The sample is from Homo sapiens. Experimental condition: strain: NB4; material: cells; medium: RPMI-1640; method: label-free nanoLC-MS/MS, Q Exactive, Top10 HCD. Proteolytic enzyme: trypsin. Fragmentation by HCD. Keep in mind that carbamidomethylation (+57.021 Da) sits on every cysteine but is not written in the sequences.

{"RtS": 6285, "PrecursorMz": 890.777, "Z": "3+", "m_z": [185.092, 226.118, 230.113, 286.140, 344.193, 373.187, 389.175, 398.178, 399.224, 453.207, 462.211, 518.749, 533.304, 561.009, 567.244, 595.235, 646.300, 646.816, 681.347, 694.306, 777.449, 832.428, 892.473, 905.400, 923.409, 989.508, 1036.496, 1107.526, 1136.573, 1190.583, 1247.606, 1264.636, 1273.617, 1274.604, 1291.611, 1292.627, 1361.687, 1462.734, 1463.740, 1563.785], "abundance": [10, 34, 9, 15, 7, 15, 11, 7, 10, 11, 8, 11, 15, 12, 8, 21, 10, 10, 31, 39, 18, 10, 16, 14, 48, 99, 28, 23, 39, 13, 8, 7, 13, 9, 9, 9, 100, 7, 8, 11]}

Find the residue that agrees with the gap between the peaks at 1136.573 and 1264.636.
Gap: 128.063 | Match: glutamine (Q) | Residue mass: 128.059

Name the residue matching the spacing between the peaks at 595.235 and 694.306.
The difference is 99.071, which corresponds to valine (V), residue mass 99.068.

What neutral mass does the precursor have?
The neutral mass is 2669.309 Da, from (m/z − 1.00728) × 3.

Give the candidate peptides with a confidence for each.
[+43.0058]-GHNGWVTQIATTPQFPDMILSASR
Match confidence: 0.99

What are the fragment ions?
533.304 y5 | 989.508 y9 | 1136.573 y10 | 1264.636 y11 | 1361.687 y12 | 681.347 y12^2 | 1462.734 y13 | 1563.785 y14 | 595.235 b5 | 694.306 b6 | 398.178 b7^2 | 923.409 b8 | 462.211 b8^2 | 1036.496 b9 | 518.749 b9^2 | 1107.526 b10 | 1247.606 y11-NH3 | 389.175 b7-H2O^2 | 905.400 b8-H2O | 453.207 b8-H2O^2 | 1190.583 b11-H2O | 1291.611 b12-H2O | 567.244 a5 | 226.118 int(PQ) | 230.113 int(TQ) | 373.187 int(PQF) | 1463.740 y13 13C

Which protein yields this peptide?
Small ribosomal subunit protein RACK1 (RACK1, P63244), residues 13 to 36.

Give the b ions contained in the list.
b5, b6, b7, b8, b9 and b10.